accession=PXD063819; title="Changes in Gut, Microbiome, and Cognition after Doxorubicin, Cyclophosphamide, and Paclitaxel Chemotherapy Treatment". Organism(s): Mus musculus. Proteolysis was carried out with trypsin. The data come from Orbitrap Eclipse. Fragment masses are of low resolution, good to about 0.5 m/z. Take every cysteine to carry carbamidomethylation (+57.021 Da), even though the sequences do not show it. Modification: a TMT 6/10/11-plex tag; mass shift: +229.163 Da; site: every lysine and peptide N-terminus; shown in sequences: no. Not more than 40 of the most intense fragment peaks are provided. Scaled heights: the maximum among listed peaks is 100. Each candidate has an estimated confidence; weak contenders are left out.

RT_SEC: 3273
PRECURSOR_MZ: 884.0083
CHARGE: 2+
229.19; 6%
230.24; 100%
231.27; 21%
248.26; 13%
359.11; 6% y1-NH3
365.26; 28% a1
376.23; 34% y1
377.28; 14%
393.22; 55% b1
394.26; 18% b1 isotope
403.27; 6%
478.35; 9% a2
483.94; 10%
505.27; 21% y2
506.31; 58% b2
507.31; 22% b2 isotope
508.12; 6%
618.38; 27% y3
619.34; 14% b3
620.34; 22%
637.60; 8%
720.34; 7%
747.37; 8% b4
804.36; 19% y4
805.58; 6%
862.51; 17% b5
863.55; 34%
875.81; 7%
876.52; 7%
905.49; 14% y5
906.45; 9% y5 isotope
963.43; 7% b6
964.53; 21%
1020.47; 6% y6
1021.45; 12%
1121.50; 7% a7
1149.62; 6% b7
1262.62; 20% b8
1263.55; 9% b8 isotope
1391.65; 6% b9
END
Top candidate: YLLQDTWLEK
Confidence in the match: almost certain
Elemental formula: C78[13C]8H133N15[15N]2O22
Theoretical neutral mass: 1766.0020 Da
Explained intensity: 58%
Backbone bonds with an ion: 9 of 9
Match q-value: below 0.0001
Protein match: ERO1-like protein alpha (Ero1a, Q8R180)
Order not fixed by the main ion series: none